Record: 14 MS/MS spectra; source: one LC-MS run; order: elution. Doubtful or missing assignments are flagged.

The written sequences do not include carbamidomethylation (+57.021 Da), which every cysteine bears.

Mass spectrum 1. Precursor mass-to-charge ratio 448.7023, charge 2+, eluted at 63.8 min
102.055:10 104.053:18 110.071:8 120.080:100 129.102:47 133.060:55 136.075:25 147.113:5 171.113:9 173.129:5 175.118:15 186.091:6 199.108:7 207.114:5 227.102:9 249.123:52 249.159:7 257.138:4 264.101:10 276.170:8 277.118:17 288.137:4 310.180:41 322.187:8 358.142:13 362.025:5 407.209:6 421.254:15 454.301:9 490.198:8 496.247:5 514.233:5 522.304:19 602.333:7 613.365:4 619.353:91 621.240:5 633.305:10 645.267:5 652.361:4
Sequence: FKMPEMN, 0.80; other, 0.20
Neutral mass: 895.390 Da
Assignments: [(102.055, "imm E"), (104.053, "imm M"), (120.080, "imm F"), (133.060, "y1"), (264.101, "y2"), (276.170, "b2"), (358.142, "internal-MPE"), (407.209, "b3"), (490.198, "y4"), (621.240, "y5"), (633.305, "b5")]

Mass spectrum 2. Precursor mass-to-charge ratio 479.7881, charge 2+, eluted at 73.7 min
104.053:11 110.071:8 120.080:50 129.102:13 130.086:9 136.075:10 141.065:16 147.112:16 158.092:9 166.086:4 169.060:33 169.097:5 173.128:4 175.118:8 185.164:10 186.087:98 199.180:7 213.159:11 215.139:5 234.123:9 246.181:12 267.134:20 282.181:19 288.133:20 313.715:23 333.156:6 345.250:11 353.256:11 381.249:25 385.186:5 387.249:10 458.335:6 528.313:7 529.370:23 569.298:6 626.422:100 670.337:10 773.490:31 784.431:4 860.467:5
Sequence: ANFPALVVK, 0.99
Neutral mass: 957.562 Da
Assignments: [(120.080, "imm F"), (129.102, "y1-H2O"), (130.086, "y1-NH3"), (147.112, "y1"), (158.092, "a2"), (169.060, "b2-NH3"), (169.097, "internal-PA"), (185.164, "internal-LV-CO"), (186.087, "b2"), (213.159, "internal-LV"), (246.181, "y2"), (282.181, "internal-PAL"), (313.715, "y6++"), (333.156, "b3"), (345.250, "y3"), (381.249, "internal-PALV"), (387.249, "y7++"), (458.335, "y4"), (529.370, "y5"), (626.422, "y6"), (773.490, "y7")]

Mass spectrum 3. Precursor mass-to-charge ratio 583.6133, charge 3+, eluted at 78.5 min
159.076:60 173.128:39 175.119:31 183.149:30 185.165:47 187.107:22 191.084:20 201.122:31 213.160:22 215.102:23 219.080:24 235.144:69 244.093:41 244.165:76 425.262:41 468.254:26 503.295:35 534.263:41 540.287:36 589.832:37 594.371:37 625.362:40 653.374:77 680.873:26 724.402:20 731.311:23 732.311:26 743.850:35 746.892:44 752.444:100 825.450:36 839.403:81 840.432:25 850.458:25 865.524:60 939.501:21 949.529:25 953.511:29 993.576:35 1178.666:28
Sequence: VYDVLDQHQMFEPK, 0.45; other, 0.55
Neutral mass: 1747.818 Da
Assignments: [(187.107, "y3++"), (235.144, "a2"), (244.165, "y2"), (743.850, "y12++")]

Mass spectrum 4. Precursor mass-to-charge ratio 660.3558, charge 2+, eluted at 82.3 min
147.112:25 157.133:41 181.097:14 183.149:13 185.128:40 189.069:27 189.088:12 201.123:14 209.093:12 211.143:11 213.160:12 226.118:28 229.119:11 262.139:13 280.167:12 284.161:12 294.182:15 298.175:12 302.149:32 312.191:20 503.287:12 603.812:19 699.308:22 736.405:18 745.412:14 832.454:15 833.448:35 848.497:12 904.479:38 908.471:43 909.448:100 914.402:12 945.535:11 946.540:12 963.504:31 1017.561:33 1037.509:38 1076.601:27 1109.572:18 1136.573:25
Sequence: MGLLATLQDTQK at M+1, 0.80; other, 0.20
Neutral mass: 1318.697 Da (M+1 peak)
Assignments: [(147.112, "y1"), (189.069, "b2"), (302.149, "b3"), (833.448, "y7"), (904.479, "y8"), (1017.561, "y9")]

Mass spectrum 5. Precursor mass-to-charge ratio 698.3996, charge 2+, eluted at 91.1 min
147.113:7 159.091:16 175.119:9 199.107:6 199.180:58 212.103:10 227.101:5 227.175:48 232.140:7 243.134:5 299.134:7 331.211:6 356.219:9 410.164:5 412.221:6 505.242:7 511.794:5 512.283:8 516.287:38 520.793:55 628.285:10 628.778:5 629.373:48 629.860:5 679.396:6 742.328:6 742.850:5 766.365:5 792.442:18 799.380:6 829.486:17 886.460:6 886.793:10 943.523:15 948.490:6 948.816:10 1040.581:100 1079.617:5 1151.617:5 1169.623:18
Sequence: LLEPNSILGQVGR, 0.99
Neutral mass: 1394.785 Da
Assignments: [(175.119, "y1"), (199.107, "internal-EP-CO"), (199.180, "a2"), (212.103, "internal-PN"), (227.101, "internal-EP"), (227.175, "b2"), (232.140, "y2"), (243.134, "internal-LE"), (299.134, "internal-PNS"), (331.211, "y3"), (356.219, "b3"), (412.221, "internal-PNSI"), (511.794, "y10-H2O++"), (512.283, "y10-NH3++"), (516.287, "y5"), (520.793, "y10++"), (629.373, "y6"), (829.486, "y8"), (943.523, "y9"), (1040.581, "y10"), (1151.617, "y11-H2O"), (1169.623, "y11")]

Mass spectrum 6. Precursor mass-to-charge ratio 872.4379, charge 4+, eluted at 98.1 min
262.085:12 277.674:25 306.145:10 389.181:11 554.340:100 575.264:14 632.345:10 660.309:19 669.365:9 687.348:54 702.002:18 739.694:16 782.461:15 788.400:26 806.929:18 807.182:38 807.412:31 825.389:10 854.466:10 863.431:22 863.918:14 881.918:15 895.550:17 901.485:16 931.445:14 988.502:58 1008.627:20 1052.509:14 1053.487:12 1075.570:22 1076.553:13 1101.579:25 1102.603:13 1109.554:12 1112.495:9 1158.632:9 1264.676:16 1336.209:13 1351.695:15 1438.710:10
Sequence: CTPPIEASQCHEAVLTDN[Deamidated]VNQLLLLDPPGKR, 0.20; CTPPIEASQCHEAVLTDNVNQLLLLDPPGKR at M+1, 0.15; CTPPIEASQCHEAVLTDNVN[Deamidated]QLLLLDPPGKR, 0.15; other, 0.50
Neutral mass: 3485.722 Da
Assignments under the best match: [(262.085, "b2"), (277.674, "y5++"), (554.340, "y5"), (669.365, "y6"), (782.461, "y7"), (895.550, "y8"), (1008.627, "y9"), (1053.487, "b19-H2O++"), (1109.554, "y30+++")]

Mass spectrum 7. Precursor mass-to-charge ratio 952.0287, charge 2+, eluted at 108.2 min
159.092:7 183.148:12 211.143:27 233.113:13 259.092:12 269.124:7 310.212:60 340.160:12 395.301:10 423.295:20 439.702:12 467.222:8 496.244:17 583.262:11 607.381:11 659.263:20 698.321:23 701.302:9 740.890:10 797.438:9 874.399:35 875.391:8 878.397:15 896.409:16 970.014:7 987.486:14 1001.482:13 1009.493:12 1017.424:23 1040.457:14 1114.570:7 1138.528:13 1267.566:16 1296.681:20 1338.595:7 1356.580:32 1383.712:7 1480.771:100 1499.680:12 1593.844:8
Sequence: PLVLPSPLVIPGSNSQER, 0.90
Neutral mass: 1902.043 Da
Assignments: [(183.148, "a2"), (211.143, "b2"), (310.212, "b3"), (395.301, "a4"), (423.295, "b4"), (607.381, "b6"), (740.890, "y14++"), (797.438, "y15++"), (874.399, "y8"), (987.486, "y9"), (1296.681, "y12"), (1383.712, "y13"), (1480.771, "y14"), (1593.844, "y15")]

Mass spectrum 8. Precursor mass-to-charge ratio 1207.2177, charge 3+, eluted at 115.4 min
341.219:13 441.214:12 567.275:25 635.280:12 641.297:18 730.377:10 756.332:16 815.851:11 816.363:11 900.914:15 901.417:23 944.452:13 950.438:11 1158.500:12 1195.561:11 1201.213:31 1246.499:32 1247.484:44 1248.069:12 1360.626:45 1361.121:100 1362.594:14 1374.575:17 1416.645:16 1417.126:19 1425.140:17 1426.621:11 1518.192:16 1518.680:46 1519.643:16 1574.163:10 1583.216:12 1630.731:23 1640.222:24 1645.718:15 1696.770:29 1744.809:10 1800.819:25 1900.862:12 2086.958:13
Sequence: QVINEGEEPEN[Deamidated]FFWVGIGAQKPYDDDAEYMK, 0.45; QVINEGEEPENFFWVGIGAQKPYDDDAEYMK at M+1, 0.20; QVIN[Deamidated]EGEEPENFFWVGIGAQKPYDDDAEYMK, 0.05; other, 0.30
Neutral mass: 3618.631 Da
Assignments under the best match: [(341.219, "b3"), (441.214, "y3"), (567.275, "b5-NH3"), (641.297, "y5"), (756.332, "y6"), (815.851, "y14++"), (900.914, "y16++"), (901.417, "y16++ isotope"), (950.438, "y17++"), (1201.213, "parent-H2O+++"), (1246.499, "y10"), (1248.069, "y21++"), (1361.121, "y23++"), (1374.575, "y11"), (1416.645, "y24-H2O++"), (1417.126, "y24-NH3++"), (1518.680, "y26++"), (1574.163, "y27-H2O++"), (1583.216, "y27++"), (1630.731, "y14"), (1640.222, "y28++"), (1696.770, "y29++"), (1800.819, "y16")]

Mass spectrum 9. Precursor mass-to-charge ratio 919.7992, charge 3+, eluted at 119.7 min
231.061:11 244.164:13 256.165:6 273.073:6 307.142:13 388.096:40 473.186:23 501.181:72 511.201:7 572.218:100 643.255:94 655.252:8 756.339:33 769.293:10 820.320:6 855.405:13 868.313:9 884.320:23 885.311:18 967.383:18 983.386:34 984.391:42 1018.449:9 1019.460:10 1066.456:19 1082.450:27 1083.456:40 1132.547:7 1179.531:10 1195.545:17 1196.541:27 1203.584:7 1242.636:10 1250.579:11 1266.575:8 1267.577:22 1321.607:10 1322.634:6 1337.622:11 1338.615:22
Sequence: ICEDSAEILDSDVLDRPLNIMIPK at M+1, 0.40; other, 0.60
Neutral mass: 2756.376 Da (M+1 peak)
Assignments: [(244.164, "y2")]

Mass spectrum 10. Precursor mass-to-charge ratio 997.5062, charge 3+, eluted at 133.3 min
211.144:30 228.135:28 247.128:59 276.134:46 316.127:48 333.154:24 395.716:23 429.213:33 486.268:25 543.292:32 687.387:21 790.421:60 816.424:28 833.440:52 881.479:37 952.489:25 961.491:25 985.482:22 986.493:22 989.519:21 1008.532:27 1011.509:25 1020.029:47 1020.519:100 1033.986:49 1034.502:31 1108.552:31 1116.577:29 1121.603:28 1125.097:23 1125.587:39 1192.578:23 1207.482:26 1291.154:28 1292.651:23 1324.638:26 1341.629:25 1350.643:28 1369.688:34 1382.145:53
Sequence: WELLQQM[Oxidation]NVGTRPINLEPIFQGYID, 0.85; other, 0.15
Neutral mass: 2989.497 Da
Assignments: [(247.128, "y2"), (316.127, "b2"), (333.154, "internal-FQG"), (429.213, "b3"), (486.268, "internal-PIFQ"), (543.292, "internal-PIFQG"), (833.440, "b14-NH3++"), (952.489, "y8"), (1011.509, "b17-NH3++"), (1020.029, "b17++"), (1116.577, "b19-NH3++"), (1125.097, "b19++"), (1291.154, "b22++")]

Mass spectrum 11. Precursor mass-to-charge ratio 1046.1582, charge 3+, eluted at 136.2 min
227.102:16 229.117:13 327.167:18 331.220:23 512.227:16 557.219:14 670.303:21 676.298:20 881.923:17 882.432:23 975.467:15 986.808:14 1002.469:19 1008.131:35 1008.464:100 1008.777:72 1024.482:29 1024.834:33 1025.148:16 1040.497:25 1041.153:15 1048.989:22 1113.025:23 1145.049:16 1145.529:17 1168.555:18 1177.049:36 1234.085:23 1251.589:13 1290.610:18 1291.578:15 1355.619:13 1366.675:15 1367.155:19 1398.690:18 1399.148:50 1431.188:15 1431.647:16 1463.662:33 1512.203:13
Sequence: LPESENLQEFWANLIGGVDM[Oxidation]VTDDDRR at M+1, 0.30; LPESENLQEFWAN[Deamidated]LIGGVDM[Oxidation]VTDDDRR, 0.20; LPESENLQ[Deamidated]EFWANLIGGVDM[Oxidation]VTDDDRR, 0.10; LPESEN[Deamidated]LQEFWANLIGGVDM[Oxidation]VTDDDRR, 0.05; other, 0.35
Neutral mass: 3135.453 Da (M+1 peak)
Assignments under the best match: [(331.220, "y2"), (512.227, "y8++"), (557.219, "internal-PESEN"), (670.303, "b6"), (676.298, "y5"), (881.923, "y16++"), (882.432, "y16++ isotope"), (1008.131, "y26+++"), (1008.464, "y26+++ isotope"), (1040.497, "b9"), (1113.025, "y19++"), (1145.049, "y20-CH4SO++"), (1177.049, "y20++"), (1290.610, "y22++"), (1355.619, "b11-H2O")]

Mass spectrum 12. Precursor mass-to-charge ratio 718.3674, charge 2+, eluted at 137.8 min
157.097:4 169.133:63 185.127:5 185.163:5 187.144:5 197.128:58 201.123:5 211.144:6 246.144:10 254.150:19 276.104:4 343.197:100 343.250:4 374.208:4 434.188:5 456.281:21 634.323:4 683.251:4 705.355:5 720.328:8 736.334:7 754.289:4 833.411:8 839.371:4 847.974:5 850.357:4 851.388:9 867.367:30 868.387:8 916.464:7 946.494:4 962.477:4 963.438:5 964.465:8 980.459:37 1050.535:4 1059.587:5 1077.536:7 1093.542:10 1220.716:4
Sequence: LAM[Oxidation]QEFMILPVGA, 0.80; LAMQEFM[Oxidation]ILPVGA, 0.20
Neutral mass: 1434.720 Da
Assignments under the best match: [(157.097, "internal-VG"), (169.133, "internal-PV-CO"), (185.127, "b2"), (197.128, "internal-PV"), (211.144, "internal-LP"), (246.144, "y3"), (254.150, "internal-PVG"), (343.197, "y4"), (456.281, "y5"), (736.334, "b6"), (850.357, "b7-NH3"), (867.367, "b7"), (916.464, "b8-CH4SO"), (963.438, "b8-NH3"), (980.459, "b8"), (1093.542, "b9")]

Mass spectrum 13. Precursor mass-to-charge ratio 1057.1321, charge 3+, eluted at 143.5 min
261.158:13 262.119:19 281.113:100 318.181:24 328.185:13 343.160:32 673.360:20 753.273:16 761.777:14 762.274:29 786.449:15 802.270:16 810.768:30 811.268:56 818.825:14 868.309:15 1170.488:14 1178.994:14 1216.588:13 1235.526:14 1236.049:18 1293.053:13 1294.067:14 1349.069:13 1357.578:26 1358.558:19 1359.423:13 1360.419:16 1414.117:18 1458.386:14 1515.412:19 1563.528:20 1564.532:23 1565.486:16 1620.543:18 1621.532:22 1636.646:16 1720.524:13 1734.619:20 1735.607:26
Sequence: VDQIEDLQDQLEDMMEDANEIQEALGR with a sodium ion in place of a proton (+21.982 Da) (unlocalised), 0.40; other, 0.60
Neutral mass: 3168.374 Da
Assignments: [(343.160, "b3"), (673.360, "y6"), (786.449, "y7"), (1170.488, "y20-NH3++"), (1178.994, "y20++"), (1235.526, "y21++"), (1293.053, "y22++"), (1349.069, "y23-NH3++"), (1357.578, "y23++"), (1414.117, "y24++")]

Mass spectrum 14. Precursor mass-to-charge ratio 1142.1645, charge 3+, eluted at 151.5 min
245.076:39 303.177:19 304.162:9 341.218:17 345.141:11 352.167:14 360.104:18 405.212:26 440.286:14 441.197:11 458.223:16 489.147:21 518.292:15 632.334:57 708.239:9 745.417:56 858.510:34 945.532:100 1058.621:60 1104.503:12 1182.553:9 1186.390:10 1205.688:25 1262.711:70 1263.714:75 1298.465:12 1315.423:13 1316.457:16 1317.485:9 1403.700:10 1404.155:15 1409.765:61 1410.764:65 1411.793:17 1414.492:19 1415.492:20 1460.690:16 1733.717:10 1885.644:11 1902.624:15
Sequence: QTDIS[Phospho]EDSDDEVDEDEIFGFISLLNLTER, 0.50; QTDISEDS[Phospho]DDEVDEDEIFGFISLLNLTER, 0.45
Neutral mass: 3423.472 Da
Assignments under the best match: [(245.076, "internal-ED"), (304.162, "y2"), (341.218, "internal-LLN"), (345.141, "b3"), (352.167, "internal-FGF"), (360.104, "internal-DDE"), (405.212, "y3"), (441.197, "b4-NH3"), (458.223, "b4"), (489.147, "internal-DEDE"), (518.292, "y4"), (632.334, "y5"), (745.417, "y6"), (858.510, "y7"), (945.532, "y8"), (1058.621, "y9"), (1186.390, "b10"), (1205.688, "y10"), (1262.711, "y11"), (1263.714, "y11 isotope"), (1315.423, "b11"), (1409.765, "y12"), (1410.764, "y12 isotope"), (1414.492, "b12"), (1415.492, "b12 isotope"), (1902.624, "b16")]

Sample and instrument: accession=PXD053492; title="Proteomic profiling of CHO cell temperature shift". The biological material was derived from Cricetulus griseus. Cells were lysed in RIPA buffer with sonication, then digested with trypsin by semi-automated SP3. Peptides were separated by nano C18 reversed-phase LC with a 150 min gradient and analysed by Orbitrap DDA (top 20 HCD) in positive mode. Sample conditions: strain: CHO-K1 (monoclonal antibody producing); material: cells; medium: SFM-II; treatment: temperature shift to 31 °C. Proteolysis: trypsin. Tandem mass spectra were obtained on Orbitrap Eclipse by means of HCD fragmentation.